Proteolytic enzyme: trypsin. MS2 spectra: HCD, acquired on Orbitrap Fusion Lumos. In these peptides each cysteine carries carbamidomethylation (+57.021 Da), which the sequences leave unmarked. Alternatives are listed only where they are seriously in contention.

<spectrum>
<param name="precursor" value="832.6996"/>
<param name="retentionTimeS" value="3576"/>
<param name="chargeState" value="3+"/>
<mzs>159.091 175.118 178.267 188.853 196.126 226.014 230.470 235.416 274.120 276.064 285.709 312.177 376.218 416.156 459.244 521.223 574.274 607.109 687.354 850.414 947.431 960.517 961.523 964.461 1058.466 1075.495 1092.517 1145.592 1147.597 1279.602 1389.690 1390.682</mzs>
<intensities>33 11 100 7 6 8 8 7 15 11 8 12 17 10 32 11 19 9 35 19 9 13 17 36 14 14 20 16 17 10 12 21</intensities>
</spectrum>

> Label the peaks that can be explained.
imm. W (159.091), y1 (175.118), y2 (312.177), y3 (459.244), y4 (574.274), y5 (687.354), y6 (850.414), y7-NH3 (947.431), y7 (964.461), b9 (1058.466), y8-NH3 (1075.495), y8 (1092.517)

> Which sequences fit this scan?
1) FPNQNQTNNCWQNYLDFHR (confidence 99%)

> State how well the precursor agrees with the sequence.
Referenced to the computed m/z of 832.7015, the error is -2.2 ppm.

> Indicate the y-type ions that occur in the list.
y1, y2, y3, y4, y5, y6, y7 and y8.

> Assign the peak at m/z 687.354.
m/z 687.354 is due to y5, that is, the last 5 residues (LDFHR), charge 1+.

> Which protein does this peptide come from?
Cytochrome c oxidase subunit (COX6B1, A0A2I3N420, Papio anubis), residues 22 to 40.